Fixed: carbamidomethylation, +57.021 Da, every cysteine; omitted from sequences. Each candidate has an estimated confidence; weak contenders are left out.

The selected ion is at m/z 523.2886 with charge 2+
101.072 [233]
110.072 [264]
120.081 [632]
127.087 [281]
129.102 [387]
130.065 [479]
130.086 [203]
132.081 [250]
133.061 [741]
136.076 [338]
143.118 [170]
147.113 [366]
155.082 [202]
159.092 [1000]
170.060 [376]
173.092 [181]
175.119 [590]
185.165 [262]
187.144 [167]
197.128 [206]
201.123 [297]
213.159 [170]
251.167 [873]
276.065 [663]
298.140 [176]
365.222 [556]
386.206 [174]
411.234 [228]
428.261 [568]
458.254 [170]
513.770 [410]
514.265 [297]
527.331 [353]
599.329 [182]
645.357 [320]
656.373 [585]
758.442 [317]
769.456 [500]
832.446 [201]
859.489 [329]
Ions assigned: immonium W (159.092) | y1-H2O (129.102) | y1 (147.113) | y7 (859.489) | y5 (645.357) | y6 (758.442) | y4-H2O (514.265) | immonium Q (101.072) | y1-NH3 (130.086) | y3-H2O (386.206)
Match: WTLLQEQK (confidence 99%)
Formula: C48H76N12O14; Precursor mass error: +2.2 ppm; Backbone bonds with an ion: 4 of 7; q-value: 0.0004; From protein: Keratin, type II cytoskeletal 7 (KRT7, P08729); Location: 123-130; Species: Homo sapiens; Precursor neutral mass: 1044.563 Da; Residues the ladder does not order: L4-Q7

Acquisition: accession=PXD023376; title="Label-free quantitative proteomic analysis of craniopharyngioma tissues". The sample was prepared from Homo sapiens. Sample details: material: tumor tissue; clinical group: adamantinomatous craniopharyngioma. The sample was digested using trypsin. The measurements used Q Exactive Plus as the mass spectrometer and HCD for fragmentation.